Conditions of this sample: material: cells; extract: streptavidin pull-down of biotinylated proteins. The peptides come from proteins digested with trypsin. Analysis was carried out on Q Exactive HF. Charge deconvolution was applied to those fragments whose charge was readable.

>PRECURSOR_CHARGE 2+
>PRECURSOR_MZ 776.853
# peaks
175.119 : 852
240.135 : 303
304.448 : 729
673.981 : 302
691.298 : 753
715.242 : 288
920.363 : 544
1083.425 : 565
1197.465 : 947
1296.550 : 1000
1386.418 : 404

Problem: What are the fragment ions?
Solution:
175.12  y1
691.30  y6
920.36  y8
1083.43  y9
1197.47  y10
1296.55  y11
240.14  b2-NH3

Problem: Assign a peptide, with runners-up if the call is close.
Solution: KQVNYNDGSQEDR - secure, 99%

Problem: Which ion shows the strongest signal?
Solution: The annotation at m/z 1296.550 is y11, which stands for the last 11 residues (VNYNDGSQEDR), charge 1+.

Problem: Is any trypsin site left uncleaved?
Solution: 1, after K1.